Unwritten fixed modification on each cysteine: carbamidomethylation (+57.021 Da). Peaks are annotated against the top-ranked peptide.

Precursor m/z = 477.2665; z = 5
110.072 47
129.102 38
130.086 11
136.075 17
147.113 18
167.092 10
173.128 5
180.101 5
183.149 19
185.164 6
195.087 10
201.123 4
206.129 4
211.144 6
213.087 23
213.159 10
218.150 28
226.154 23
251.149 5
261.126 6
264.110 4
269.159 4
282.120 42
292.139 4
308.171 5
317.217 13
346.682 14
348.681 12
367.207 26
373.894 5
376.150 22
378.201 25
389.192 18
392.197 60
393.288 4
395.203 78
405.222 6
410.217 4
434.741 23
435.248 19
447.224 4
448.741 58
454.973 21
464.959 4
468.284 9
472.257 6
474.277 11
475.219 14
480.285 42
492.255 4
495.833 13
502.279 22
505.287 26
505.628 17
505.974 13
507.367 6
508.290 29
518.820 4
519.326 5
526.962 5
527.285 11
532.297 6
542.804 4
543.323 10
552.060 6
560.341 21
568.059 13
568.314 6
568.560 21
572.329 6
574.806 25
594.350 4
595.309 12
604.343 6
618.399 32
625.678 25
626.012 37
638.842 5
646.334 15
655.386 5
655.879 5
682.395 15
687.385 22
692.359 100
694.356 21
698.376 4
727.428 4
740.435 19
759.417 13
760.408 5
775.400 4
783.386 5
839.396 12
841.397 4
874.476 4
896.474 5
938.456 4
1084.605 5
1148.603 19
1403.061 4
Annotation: y1 +K (147.11), y2 +A (218.15), y3 +V (317.22), y4 +Y (480.29), y5 +D (595.31), y6 +P (692.36), y6 2+ (346.68), y7 +M[+15.9949] (839.40), y8 +V (938.46), y10 +PI (1148.60), y10 2+ (574.81), y11 2+ +K (638.84), y12 2+ +P (687.39), y17 3+ (625.68), b2 +LS (201.12), b4 +GH (395.20), b5 +I (508.29), b8 +PPG (759.42), b9 +H (896.47), b9 2+ (448.74), b10 2+ +I (505.29), y1-H2O (129.10), y1-NH3 (130.09), y7-CH4SO (775.40), y10-CH4SO (1084.61), y10-CH4SO 2+ (542.80), a2 (173.13), a4 (367.21), internal GH-CO (167.09), internal IP-CO (183.15), internal IV-CO (185.16), internal GH (195.09), internal IP (211.14), internal PD (213.09), internal IV (213.16), internal PK (226.15), internal HI (251.15), internal SGH-H2O (264.11), internal SGH (282.12), internal PGH (292.14), internal GHI (308.17), internal PDY (376.15), internal PPGH (389.19), internal GHIP (405.22), internal PDYV (475.22), internal PPGHI (502.28), internal PKPIVM[+15.9949] (682.40), Imm-H (110.07), Imm-Y (136.08), y17 3+ isotope (626.01)
Suggested sequence: LSGHIPPGHIPKPIVM[+15.9949]PDYVAK
Confidence: almost certain
Chemical formula: C111H176N28O28S; Theoretical neutral mass: 2381.2930 Da; Intensity explained: 66%; Protein match: MARVEL domain-containing protein 2 (MARVELD2, Q8N4S9); Location: 424-445; Residues the ladder does not order: L1-S2, G3-H4, P6-G8, P13-I14

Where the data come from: Organism: Homo sapiens. These are HCD spectra.